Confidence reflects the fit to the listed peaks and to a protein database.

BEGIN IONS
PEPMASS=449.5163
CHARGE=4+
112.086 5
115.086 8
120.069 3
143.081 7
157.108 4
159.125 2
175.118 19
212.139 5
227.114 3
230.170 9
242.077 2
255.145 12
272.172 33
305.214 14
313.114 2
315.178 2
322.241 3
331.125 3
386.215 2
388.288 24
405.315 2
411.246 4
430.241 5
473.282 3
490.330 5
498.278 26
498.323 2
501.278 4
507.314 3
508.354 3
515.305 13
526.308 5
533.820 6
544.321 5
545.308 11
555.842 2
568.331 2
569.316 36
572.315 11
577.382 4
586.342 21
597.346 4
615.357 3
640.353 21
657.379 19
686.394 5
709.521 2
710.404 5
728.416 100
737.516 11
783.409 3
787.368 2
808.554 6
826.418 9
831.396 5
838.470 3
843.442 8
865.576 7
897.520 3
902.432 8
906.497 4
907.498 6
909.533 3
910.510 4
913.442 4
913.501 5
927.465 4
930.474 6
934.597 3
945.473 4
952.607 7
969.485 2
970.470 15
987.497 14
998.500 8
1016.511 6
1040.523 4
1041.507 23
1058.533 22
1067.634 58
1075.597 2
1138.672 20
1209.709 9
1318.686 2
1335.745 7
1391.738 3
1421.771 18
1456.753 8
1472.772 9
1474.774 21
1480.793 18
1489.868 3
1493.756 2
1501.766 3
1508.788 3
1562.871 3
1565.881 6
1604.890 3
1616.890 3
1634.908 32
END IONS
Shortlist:
- [+304.2071]-K[+304.2071]AGSDAAASRPR: secure
PTMs: a TMTpro tag on the N-terminus and a TMTpro tag on K1
Mass error: +0.2 ppm
Explained intensity: 63%
Backbone bonds with an ion: 10 of 11
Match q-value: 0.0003
Species: Mus musculus
Ion assignments:
| m/z | ion |
|---|---|
| 112.09 | imm(R-NH3) |
| 115.09 | int AA-CO |
| 143.08 | int AA |
| 157.11 | y1-H2O |
| 175.12 | y1 |
| 255.15 | y2-NH3 |
| 272.17 | y2 |
| 305.21 | tag ion |
| 315.18 | int ASR |
| 331.13 | int AGSD |
| 386.22 | int AASR |
| 411.25 | y3-NH3 |
| 498.28 | y4-NH3 |
| 515.31 | y4 |
| 568.33 | y5-H2O |
| 569.32 | y5-NH3 |
| 586.34 | y5 |
| 640.35 | y6-NH3 |
| 657.38 | y6 |
| 709.52 | a1 |
| 710.40 | y7-H2O |
| 728.42 | y7 |
| 737.52 | b1 |
| 808.55 | b2 |
| 826.42 | y8-NH3 |
| 843.44 | y8 |
| 865.58 | b3 |
| 913.44 | y9-NH3 |
| 930.47 | y9 |
| 934.60 | b4-H2O |
| 952.61 | b4 |
| 969.49 | y10-H2O |
| 970.47 | y10-NH3 |
| 987.50 | y10 |
| 1040.52 | y11-H2O |
| 1041.51 | y11-NH3 |
| 1058.53 | y11 |
| 1067.63 | b5 |
| 1138.67 | b6 |
| 1209.71 | b7 |

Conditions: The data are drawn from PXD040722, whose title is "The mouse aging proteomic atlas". Sample species: Mus musculus. The sample: strain: C57BL/6J; genotype: wild type; mixed in run: ages 6, 15, 24 and 30 months. The proteins underwent trypsin digestion. Spectra were acquired on Orbitrap Fusion Lumos.